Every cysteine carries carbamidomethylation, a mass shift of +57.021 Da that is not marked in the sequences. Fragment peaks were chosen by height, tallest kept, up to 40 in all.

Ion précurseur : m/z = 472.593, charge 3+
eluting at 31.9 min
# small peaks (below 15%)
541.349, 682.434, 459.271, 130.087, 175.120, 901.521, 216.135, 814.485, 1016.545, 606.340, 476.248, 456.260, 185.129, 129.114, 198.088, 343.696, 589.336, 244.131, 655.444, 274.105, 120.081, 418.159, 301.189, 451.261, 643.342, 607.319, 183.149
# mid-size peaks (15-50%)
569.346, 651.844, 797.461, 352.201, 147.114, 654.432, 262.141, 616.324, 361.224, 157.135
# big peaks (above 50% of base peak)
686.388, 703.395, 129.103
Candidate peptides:
  IAGSADSKPIDVSR (prob. 99%)
Bonds covered: 10 of 13; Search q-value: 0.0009; Specificity: one end was not made by the enzyme
Interpreted peaks: {"Imm-R": 129.11, "a2": 157.14, "y1": 175.12, "b2": 185.13, "SK internal": 216.14, "SAD internal": 274.11, "y6²⁺": 343.70, "y3": 361.22, "y8²⁺": 451.26, "y4": 476.25, "y5": 589.34, "y12-H2O²⁺": 607.32, "y12²⁺": 616.32, "y13²⁺": 651.84, "y6": 686.39, "y7-NH3": 797.46, "y7": 814.49, "y8": 901.52, "y9": 1016.55}

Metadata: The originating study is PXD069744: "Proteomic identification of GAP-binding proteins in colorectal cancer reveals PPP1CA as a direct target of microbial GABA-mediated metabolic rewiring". Organism: Homo sapiens. Proteolysis: trypsin. Spectra were acquired by HCD fragmentation; the instrument was Orbitrap Fusion Lumos.